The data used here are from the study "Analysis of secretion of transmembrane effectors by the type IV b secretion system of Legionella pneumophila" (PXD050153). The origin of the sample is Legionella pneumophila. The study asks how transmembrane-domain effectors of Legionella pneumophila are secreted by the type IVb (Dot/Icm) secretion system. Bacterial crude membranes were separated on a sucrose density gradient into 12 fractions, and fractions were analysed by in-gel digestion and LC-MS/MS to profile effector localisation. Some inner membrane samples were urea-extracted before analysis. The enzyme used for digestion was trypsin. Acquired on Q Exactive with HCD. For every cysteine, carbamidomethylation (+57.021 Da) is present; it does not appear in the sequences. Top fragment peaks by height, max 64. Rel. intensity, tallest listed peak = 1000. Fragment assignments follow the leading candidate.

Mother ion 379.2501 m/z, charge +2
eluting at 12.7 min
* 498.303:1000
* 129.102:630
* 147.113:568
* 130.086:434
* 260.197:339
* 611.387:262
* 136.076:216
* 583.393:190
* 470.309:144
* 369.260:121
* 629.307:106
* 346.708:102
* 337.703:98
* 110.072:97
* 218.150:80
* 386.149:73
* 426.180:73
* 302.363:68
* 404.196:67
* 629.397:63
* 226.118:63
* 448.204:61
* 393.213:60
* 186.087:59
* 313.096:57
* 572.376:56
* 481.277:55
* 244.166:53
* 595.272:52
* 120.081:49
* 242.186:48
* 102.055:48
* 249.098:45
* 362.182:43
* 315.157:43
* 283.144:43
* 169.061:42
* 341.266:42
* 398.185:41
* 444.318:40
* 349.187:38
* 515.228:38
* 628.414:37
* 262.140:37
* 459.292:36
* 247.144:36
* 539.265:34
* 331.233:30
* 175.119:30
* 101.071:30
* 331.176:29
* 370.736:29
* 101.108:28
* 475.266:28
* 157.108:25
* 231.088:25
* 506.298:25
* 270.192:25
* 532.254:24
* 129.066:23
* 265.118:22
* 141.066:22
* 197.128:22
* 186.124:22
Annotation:
101.071: imm(Q)
101.108: a1
129.102: y1-H2O
130.086: y1-NH3
147.113: y1
186.124: b2
242.186: y2-H2O
260.197: y2
331.233: y3
370.736: parent-NH3++
459.292: y4
470.309: a5
481.277: b5-NH3
498.303: b5
572.376: y5
583.393: a6
611.387: b6
629.397: y6
Suggested sequence: KGIQALK, probability 80% or KNAAIIK, probability 20%
The fragments do not clearly separate these candidates.